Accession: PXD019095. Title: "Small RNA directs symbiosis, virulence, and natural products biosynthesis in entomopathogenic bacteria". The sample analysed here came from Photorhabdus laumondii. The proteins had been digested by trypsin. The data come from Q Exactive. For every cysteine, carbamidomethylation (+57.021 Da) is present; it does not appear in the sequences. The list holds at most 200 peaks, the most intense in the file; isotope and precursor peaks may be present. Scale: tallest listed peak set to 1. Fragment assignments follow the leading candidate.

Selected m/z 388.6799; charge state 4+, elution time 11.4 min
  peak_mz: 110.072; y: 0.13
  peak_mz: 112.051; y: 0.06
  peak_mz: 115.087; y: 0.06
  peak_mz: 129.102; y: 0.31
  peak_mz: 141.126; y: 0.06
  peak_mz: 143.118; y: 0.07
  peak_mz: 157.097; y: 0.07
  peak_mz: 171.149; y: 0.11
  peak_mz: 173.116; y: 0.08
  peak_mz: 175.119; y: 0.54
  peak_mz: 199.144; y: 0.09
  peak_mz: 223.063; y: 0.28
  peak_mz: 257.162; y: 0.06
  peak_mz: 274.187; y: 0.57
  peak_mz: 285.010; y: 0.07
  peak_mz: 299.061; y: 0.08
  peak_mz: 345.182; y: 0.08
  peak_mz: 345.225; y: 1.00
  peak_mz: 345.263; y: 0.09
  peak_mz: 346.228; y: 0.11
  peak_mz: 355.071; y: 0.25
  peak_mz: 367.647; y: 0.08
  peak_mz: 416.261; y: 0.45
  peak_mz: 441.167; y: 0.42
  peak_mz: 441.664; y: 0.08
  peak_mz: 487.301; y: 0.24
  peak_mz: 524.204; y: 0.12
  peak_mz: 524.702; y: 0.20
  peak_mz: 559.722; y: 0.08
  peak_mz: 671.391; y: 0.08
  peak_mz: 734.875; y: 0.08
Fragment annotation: y1 +R at 175.12, y2 +V at 274.19, y3 +A at 345.23, y3(2+) at 173.12, y4 +A at 416.26, y5 +A at 487.30, y7 +PS at 671.39, b7(2+) at 367.65, b8(2+) +M[+15.9949] at 441.17, y2-NH3 at 257.16, b10-H2O(2+) at 524.20, b11-H2O(2+) at 559.72, H immonium at 110.07, y3 13C at 346.23, b8(2+) 13C at 441.66
Best match: N[+0.9840]GTHADHM[+15.9949]PSAAAVR - 90%
Modified residues: deamidation on N1 and oxidation on M8
Molecular formula: C62H98N22O23S
Calculated monoisotopic mass: 1550.6896 Da
Matched intensity: 67%
Protein: Killer protein of pyocin s3 (GPY51_13220, A0A6L9JLV3)
Observed mass: 1550.690 Da